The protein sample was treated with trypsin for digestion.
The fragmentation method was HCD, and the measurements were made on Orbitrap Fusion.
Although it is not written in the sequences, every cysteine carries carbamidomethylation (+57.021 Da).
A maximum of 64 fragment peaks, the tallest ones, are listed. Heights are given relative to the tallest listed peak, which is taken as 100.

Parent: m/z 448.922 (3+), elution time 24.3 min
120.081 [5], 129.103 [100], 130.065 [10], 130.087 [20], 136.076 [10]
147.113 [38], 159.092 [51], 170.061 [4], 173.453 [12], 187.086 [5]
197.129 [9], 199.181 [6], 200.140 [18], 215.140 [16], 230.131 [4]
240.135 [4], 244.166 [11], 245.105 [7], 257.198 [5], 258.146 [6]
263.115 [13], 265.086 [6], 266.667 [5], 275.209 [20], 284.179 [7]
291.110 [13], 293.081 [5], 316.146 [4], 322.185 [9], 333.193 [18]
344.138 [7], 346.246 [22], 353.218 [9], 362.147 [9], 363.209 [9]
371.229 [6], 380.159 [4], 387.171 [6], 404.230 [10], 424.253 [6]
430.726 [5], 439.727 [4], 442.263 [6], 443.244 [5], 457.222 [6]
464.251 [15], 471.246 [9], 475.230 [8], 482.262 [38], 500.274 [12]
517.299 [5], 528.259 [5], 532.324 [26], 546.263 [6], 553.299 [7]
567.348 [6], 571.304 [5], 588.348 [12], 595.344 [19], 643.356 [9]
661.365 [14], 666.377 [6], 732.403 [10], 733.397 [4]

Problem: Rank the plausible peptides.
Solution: ELKEIAEWAKK - 0.95

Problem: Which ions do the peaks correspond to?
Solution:
147.11: y1
275.21: y2
346.25: y3
532.32: y4
266.67: y4^2
661.37: y5
732.40: y6
371.23: b3
500.27: b4
129.10: y1-H2O
130.09: y1-NH3
257.20: y2-H2O
643.36: y5-H2O
322.19: y5-H2O^2
353.22: b3-H2O
482.26: b4-H2O
595.34: b5-H2O
666.38: b6-H2O
215.14: a2
443.24: parent-NH3^3
200.14: int AK
240.14: int KE-H2O
258.15: int KE
159.09: imm W